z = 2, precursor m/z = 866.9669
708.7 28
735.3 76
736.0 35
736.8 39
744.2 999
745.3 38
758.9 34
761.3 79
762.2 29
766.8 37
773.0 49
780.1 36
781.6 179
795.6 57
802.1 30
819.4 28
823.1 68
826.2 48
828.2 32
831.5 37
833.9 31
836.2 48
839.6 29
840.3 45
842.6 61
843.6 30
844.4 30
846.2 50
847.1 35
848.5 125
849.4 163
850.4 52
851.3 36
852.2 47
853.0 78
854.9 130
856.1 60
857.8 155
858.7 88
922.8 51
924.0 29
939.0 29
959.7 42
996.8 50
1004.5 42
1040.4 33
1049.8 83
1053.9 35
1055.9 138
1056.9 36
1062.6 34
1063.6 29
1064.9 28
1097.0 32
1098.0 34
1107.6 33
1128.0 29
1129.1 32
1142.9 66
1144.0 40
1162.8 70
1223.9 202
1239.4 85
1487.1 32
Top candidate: no peptide assigned

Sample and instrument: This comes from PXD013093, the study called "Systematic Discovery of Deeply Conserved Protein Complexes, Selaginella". The analysed material came from Selaginella moellendorffii. Sample conditions: run type: fraction series; material: green tissue; extract: native protein extract, size exclusion chromatography; fraction: SEC fraction 04. Digestion: trypsin. Spectra were acquired on Orbitrap Fusion Lumos. Fragment m/z values are accurate only to about 0.5.